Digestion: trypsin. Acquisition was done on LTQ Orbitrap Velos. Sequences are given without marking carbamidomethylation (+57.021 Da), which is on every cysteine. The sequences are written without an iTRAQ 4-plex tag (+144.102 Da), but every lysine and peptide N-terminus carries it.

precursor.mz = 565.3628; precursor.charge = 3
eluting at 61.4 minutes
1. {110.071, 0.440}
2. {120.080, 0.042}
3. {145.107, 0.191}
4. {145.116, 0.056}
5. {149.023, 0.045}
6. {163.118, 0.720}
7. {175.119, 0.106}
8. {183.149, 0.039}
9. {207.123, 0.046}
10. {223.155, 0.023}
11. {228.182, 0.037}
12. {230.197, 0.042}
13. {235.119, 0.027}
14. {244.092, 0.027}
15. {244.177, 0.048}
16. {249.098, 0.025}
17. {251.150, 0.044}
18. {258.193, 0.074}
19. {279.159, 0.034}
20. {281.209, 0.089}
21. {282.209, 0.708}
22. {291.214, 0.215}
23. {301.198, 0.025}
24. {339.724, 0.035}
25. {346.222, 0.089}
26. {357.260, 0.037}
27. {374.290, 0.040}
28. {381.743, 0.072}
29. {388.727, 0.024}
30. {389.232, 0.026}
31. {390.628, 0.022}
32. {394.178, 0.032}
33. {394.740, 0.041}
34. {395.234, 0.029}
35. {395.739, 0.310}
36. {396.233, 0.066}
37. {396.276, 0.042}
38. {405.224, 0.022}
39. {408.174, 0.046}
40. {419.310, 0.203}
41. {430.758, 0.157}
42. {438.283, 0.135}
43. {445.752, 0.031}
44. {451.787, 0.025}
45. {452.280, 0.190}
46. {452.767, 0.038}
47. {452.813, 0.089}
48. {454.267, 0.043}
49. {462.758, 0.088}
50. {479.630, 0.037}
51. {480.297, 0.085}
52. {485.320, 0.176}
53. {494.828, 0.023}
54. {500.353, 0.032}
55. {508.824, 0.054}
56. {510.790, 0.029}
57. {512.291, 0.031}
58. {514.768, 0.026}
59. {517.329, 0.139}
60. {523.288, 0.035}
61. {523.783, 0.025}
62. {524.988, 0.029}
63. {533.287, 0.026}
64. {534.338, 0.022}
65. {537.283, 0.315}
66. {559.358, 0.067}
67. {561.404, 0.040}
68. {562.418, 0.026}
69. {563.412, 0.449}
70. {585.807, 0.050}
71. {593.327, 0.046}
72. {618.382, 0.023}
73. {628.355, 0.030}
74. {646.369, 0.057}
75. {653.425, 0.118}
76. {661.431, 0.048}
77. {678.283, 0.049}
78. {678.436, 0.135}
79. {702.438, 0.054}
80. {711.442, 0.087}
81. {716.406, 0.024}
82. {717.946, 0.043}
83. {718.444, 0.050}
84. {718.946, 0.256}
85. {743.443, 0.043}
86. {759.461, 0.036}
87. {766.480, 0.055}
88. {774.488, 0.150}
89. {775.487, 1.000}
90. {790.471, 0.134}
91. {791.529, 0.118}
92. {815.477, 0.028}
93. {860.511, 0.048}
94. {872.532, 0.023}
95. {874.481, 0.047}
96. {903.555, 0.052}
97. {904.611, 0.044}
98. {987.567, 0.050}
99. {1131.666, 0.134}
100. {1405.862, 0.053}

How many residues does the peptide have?
9 residues in total.

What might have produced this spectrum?
LMKEILDKK (near certain, 99%)

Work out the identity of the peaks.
{"a1": 230.197, "b1": 258.193, "y2^2+": 282.209, "y1": 291.214, "y3^2+": 339.724, "b2": 389.232, "b4^2+": 395.739, "b5^2+": 452.280, "y5^2+": 452.813, "y8^3+": 479.630, "b6^2+": 508.824, "y6^2+": 517.329, "MKE internal": 533.287, "precursor-18^3+": 559.358, "y2": 563.412, "MKEI internal": 646.369, "y7^2+": 653.425, "b3": 661.431, "y3": 678.436, "b8^2+": 702.438, "y8^2+": 718.946, "y4-17": 774.488, "b4": 790.471, "y4": 791.529, "b5": 903.555, "y5": 904.611, "b7": 1131.666}